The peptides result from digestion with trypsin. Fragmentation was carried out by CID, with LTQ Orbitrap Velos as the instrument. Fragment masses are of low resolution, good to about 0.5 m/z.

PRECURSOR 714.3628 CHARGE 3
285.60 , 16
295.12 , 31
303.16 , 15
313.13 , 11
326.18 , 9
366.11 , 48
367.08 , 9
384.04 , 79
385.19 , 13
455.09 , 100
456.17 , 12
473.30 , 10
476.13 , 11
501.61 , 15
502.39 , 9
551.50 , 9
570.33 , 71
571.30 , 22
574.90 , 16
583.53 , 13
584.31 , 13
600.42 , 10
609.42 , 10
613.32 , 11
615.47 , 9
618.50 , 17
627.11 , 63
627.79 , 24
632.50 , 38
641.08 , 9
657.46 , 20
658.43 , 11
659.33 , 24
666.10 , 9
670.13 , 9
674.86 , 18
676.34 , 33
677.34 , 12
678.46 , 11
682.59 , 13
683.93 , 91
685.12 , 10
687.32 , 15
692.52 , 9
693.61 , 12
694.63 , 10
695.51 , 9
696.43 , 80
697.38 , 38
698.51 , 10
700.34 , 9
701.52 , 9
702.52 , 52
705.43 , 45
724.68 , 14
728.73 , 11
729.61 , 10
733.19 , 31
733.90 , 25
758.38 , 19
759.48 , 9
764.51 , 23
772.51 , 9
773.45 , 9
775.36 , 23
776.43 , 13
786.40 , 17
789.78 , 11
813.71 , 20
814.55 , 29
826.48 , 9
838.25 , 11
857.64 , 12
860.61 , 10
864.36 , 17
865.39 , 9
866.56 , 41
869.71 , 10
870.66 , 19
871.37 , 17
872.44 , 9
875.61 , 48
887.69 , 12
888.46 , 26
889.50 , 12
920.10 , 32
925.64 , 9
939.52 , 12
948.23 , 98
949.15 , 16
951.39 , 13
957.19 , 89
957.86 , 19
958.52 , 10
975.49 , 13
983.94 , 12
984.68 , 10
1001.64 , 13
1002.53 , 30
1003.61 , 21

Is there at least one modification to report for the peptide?
Yes, specifically oxidation on M14.

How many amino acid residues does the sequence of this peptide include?
Number of residues: 21.

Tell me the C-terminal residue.
Arginine (R).

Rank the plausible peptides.
DLYGNIVLSGGSTM[Oxidation]FPGIAGR
Match confidence: 99%

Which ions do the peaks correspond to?
y3 = 303.16, y5 = 473.30, y6 = 570.33, y6 isotope = 571.30, y13++ = 627.11, b6 = 676.34, b6 isotope = 677.34, y14++ = 683.93, y15++ = 733.19, b7 = 775.36, b7 isotope = 776.43, b15++ = 786.40, y8 = 864.36, y8 isotope = 865.39, y18++ = 875.61, b8 = 888.46, b8 isotope = 889.50, b18++ = 920.10, y19++ = 957.19, b9 = 975.49, b20++ = 983.94

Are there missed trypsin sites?
No site was missed.